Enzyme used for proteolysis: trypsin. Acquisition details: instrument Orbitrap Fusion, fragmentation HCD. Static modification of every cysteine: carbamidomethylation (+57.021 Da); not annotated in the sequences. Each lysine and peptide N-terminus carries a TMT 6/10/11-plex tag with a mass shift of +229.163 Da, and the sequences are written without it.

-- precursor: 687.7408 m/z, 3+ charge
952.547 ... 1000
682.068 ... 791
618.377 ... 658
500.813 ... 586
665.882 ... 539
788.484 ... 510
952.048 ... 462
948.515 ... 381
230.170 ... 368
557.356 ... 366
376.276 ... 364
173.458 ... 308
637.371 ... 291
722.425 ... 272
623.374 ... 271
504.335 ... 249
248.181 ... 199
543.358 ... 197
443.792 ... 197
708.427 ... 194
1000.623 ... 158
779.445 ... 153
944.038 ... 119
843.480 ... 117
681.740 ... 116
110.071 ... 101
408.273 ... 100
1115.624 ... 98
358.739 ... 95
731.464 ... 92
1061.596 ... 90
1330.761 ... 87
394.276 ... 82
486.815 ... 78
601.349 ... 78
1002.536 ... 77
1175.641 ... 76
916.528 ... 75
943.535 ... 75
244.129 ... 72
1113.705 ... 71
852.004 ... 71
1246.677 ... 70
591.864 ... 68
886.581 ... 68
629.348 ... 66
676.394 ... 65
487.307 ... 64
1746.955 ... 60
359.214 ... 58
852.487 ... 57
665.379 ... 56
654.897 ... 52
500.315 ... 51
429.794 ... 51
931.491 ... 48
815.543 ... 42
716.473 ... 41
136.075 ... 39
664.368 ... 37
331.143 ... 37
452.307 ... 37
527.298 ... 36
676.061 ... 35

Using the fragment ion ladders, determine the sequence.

Precursor record: m/z 687.7408 | charge 3+ | neutral mass 2060.201 Da.

y ladder from the C-terminus, baseline water + proton = 19.018:
y1 376.276: +357.258 = K(+229.16)
y2 504.335: +128.059 = Q
y3 618.377: +114.042 = N
y4 731.464: +113.087 = L/I
y5 788.484: +57.020 = G
y6 948.515: +160.031 = C(+57.02)
y7 1061.596: +113.081 = L/I
y8 1175.641: +114.045 = N
y9 1246.677: +71.036 = A
Subtract the last y ion from the whole peptide (MH+): 814.53 = a gap, left open

Take a proton (1.007) as the start and read the b series from the N-terminus:
b1 359.214: +358.207 = E with the terminal +229.16
b2 716.473: +357.259 = K(+229.16)
b3 815.543: +99.070 = V
b4 886.581: +71.038 = A
b5 1000.623: +114.042 = N
b6 1113.705: +113.082 = L/I
b8 1330.761: +217.056 = a gap that could be C(+57.02) + G

The spectrum matches EKVANLCGINQK, whose calculated mass is 2060.202 Da. The ladders do not distinguish L from I.

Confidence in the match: very strong, 99%
Ions assigned: 376.276 = y1, 504.335 = y2, 618.377 = y3, 731.464 = y4, 788.484 = y5, 948.515 = y6, 1061.596 = y7, 1175.641 = y8, 1246.677 = y9, 852.004 = y11^2, 359.214 = b1, 716.473 = b2, 358.739 = b2^2, 815.543 = b3, 408.273 = b3^2, 886.581 = b4, 443.792 = b4^2, 1000.623 = b5, 500.813 = b5^2, 1113.705 = b6, 557.356 = b6^2, 637.371 = b7^2, 1330.761 = b8, 665.882 = b8^2, 722.425 = b9^2, 779.445 = b10^2, 843.480 = b11^2, 487.307 = y2-NH3, 601.349 = y3-NH3, 931.491 = y6-NH3, 681.740 = p-H2O^3, 682.068 = p-NH3^3, 331.143 = int. LCG, 230.170 = intact tag